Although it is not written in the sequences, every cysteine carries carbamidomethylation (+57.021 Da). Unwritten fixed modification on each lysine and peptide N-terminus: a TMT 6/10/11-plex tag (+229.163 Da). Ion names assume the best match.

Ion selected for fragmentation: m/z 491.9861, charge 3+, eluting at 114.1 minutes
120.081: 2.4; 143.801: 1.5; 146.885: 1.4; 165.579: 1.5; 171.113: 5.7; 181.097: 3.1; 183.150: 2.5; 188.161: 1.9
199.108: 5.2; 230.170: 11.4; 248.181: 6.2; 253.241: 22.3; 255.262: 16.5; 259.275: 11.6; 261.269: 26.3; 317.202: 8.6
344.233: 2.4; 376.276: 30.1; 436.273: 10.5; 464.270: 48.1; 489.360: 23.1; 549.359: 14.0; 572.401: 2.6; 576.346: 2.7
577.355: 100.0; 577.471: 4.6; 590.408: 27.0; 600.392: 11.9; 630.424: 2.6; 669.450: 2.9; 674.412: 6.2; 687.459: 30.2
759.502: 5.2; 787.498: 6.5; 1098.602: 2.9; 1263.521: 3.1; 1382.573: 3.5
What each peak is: 376.276 = y1; 489.360 = y2; 590.408 = y3; 687.459 = y4; 344.233 = y4(2+); 317.202 = b1; 464.270 = b2; 577.355 = b3; 674.412 = b4; 787.498 = b5; 572.401 = y3-H2O; 669.450 = y4-H2O; 436.273 = a2; 549.359 = a3; 759.502 = a5; 171.113 = int(PT-CO); 181.097 = int(PT-H2O); 199.108 = int(PT); 120.081 = Imm-F; 230.170 = intact tag
Best match: SFLPLPTIK
Confidence in the match: 99%
Mods: only the fixed ones
Mass error: -0.5 ppm
Explained intensity: 74%
Backbone bonds with an ion: 8 of 8
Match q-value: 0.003
Protein: Basement membrane-specific heparan sulfate proteoglycan core protein (Hspg2, Q05793)
Species: Mus musculus
Measured neutral mass: 1472.936 Da
Peptide ends: one end was not made by the enzyme
Residues whose order the peaks leave open: none

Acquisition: The sample was taken from Mus musculus. The sample: material: small intestinal organoids. The proteins were cleaved with trypsin. Note that the instrument was Orbitrap Exploris 480.